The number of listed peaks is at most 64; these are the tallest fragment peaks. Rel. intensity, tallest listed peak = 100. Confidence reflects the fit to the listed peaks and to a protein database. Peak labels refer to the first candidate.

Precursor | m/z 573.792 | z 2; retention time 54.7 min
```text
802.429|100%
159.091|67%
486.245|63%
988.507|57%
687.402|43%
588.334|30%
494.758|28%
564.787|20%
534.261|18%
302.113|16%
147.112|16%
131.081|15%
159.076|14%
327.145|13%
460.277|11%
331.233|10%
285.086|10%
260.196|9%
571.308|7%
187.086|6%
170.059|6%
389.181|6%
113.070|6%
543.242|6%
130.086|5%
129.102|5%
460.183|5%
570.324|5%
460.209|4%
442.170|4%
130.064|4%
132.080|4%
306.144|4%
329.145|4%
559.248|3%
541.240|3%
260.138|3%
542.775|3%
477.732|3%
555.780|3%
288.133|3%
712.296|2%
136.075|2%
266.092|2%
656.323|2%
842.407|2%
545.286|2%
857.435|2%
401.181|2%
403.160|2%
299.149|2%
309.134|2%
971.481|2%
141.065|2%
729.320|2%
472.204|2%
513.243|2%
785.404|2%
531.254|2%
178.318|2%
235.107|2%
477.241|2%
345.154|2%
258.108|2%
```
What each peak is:
y1 +K	147.112
y2 +L	260.196
y3 +A	331.233
y4 +E	460.277
y5 +Q	588.334
y6 +V	687.402
y7 +D	802.429
y8 +W	988.507
y8^2+	494.758
y9^2+ +T	545.286
b2 +GT	159.076
b3 +W	345.154
b4 +D	460.183
b5 +V	559.248
y1-18	129.102
y1-17	130.086
y5-18	570.324
y5-17	571.308
y7-17	785.404
y8-17	971.481
y8-17^2+	486.245
b2-18	141.065
b3-18	327.145
b4-18	442.170
b5-18	541.240
a2	131.081
a5	531.254
precursor-18^2+	564.787
internal QE	258.108
internal TW-28	260.138
internal TW	288.133
internal WD	302.113
internal QEA	329.145
internal WDV	401.181
internal TWD	403.160
internal DVQE	472.204
immonium W	159.091
Candidates: {"GTWDVQEALK": "99%"}
Modified residues: none; Calculated mass: 1145.5717 Da; Intensity explained: 84%; Bond coverage: 9 of 9; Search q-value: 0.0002; Neutral mass: 1145.569 Da; Residues whose order the peaks leave open: none

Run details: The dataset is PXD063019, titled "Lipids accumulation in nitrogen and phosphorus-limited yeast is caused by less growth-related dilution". The study covers Yarrowia lipolytica and Rhodotorula toruloides. Protease for the digest: trypsin. Fragmentation technique: HCD.